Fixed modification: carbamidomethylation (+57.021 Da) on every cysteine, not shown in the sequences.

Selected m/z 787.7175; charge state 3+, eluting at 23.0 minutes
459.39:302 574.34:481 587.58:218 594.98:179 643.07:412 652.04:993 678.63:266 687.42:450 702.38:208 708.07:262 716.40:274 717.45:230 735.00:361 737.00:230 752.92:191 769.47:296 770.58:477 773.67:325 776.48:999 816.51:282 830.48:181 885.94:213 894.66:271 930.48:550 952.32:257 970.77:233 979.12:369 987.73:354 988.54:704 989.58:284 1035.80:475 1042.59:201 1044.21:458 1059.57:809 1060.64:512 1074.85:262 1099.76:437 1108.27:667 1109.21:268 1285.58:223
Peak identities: y(4)+ (459.39), y(5)+ (574.34), y(6)+ (702.38), y(7)+ (816.51), y(8)+ (930.48), y(9)+ (1059.57), y(10)++ (594.98), y(12)++ (687.42), y(13)++ (737.00), y(18)++ (1074.85), b(9)+ (988.54), b(11)++ (587.58), b(13)++ (716.40), b(14)++ (773.67), b(15)++ (830.48), b(16)++ (894.66), b(17)++ (952.32), b(18)++ (987.73), b(19)++ (1044.21), b(20)++ (1108.27), b(12)++ or y(11)++ (652.04), b(10)-NH3+ or y(9)-NH3+ (1042.59), b(9)+ isotope (989.58), y(9)+ isotope (1060.64)
Best hit: AAAYIRNEVANEENNQDALQK
Certainty: 99%
Mods: none
Elemental formula: C98H157N31O37
Calculated monoisotopic mass: 2360.1357 Da
Matched intensity: 62%
Bonds covered: 13 of 20
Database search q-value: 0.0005
Source protein: Large ribosomal subunit protein bL17 (rplQ, P20277)
Taxon: Bacillus subtilis
Residues the ladder does not order: Y4-E8, A10-N11

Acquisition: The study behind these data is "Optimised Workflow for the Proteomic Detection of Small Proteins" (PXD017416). The sample was taken from Bacillus subtilis subsp. subtilis str. 168. Protease for the digest: trypsin. The technique used to fragment the peptides was CID. Expect fragment mass errors of up to 0.5 m/z.